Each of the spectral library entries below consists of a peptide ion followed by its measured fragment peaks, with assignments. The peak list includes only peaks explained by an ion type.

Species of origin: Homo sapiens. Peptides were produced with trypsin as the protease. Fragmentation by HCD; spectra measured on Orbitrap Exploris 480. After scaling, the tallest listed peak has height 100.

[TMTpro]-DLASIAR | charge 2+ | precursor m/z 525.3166
<p m="112.087" h="7"/> [immonium R-17]
<p m="157.108" h="3"/> [y1-18]
<p m="158.092" h="12"/> [y1-17]
<p m="173.128" h="3"/> [internal SI-28]
<p m="175.118" h="68"/> [y1]
<p m="185.128" h="3"/> [internal LA]
<p m="201.123" h="3"/> [internal SI]
<p m="229.129" h="15"/> [y2-17]
<p m="246.155" h="7"/> [y2]
<p m="254.149" h="4"/> [internal LAS-18]
<p m="272.160" h="5"/> [internal LAS]
<p m="305.214" h="2"/> [cleaved tag]
<p m="342.213" h="3"/> [y3-17]
<p m="359.239" h="3"/> [y3]
<p m="420.240" h="22"/> [b1]
<p m="429.245" h="2"/> [y4-17]
<p m="446.271" h="5"/> [y4]
<p m="505.329" h="2"/> [a2]
<p m="516.311" h="4"/> [parent-18^2]
<p m="517.308" h="7"/> [y5]
<p m="533.324" h="11"/> [b2]
<p m="576.365" h="2"/> [a3]
<p m="604.361" h="22"/> [b3]
<p m="612.381" h="3"/> [y6-18]
<p m="613.365" h="2"/> [y6-17]
<p m="630.392" h="100"/> [y6]
<p m="663.397" h="4"/> [a4]
<p m="673.382" h="22"/> [b4-18]
<p m="691.393" h="48"/> [b4]
<p m="776.483" h="5"/> [a5]
<p m="786.466" h="7"/> [b5-18]
<p m="804.476" h="9"/> [b5]
Confidence: confident

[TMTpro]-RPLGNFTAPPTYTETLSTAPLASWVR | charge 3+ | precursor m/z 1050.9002
<p m="120.080" h="19"/> [immonium F]
<p m="136.075" h="18"/> [immonium Y]
<p m="159.091" h="10"/> [immonium W]
<p m="175.119" h="30"/> [y1]
<p m="296.160" h="17"/> [internal PPT]
<p m="305.214" h="18"/> [cleaved tag]
<p m="461.315" h="14"/> [b1]
<p m="545.820" h="28"/> [b7^2]
<p m="581.337" h="52"/> [b8^2]
<p m="629.864" h="27"/> [b9^2]
<p m="689.313" h="9"/> [internal PPTYTE]
<p m="719.909" h="10"/> [b11-18^2]
<p m="720.411" h="10"/> [b11-18^2 iso1]
<p m="728.914" h="17"/> [b11^2]
<p m="729.416" h="18"/> [b11^2 iso1]
<p m="810.445" h="12"/> [b12^2]
<p m="810.945" h="19"/> [b12^2 iso1]
<p m="828.471" h="87"/> [y7]
<p m="860.969" h="12"/> [b13^2]
<p m="861.468" h="21"/> [b13^2 iso1]
<p m="899.507" h="27"/> [y8]
<p m="916.983" h="11"/> [b14-17^2]
<p m="925.488" h="19"/> [b14^2]
<p m="925.992" h="32"/> [b14^2 iso1]
<p m="967.008" h="17"/> [b15-18^2]
<p m="967.509" h="30"/> [b15-17^2]
<p m="976.013" h="15"/> [b15^2]
<p m="976.516" h="30"/> [b15^2 iso1]
<p m="995.515" h="21"/> [y18^2]
<p m="1000.555" h="37"/> [y9]
<p m="1087.588" h="95"/> [y10]
<p m="1090.635" h="21"/> [b7]
<p m="1133.673" h="74"/> [a8]
<p m="1161.668" h="100"/> [b8]
<p m="1200.672" h="35"/> [y11]
<p m="1301.719" h="32"/> [y12]
<p m="1302.725" h="33"/> [y12 iso1]
<p m="1430.761" h="14"/> [y13]
<p m="1431.762" h="22"/> [y13 iso1]
<p m="1531.810" h="21"/> [y14]
<p m="1532.813" h="26"/> [y14 iso1]
<p m="1694.871" h="10"/> [y15]
Confidence: confident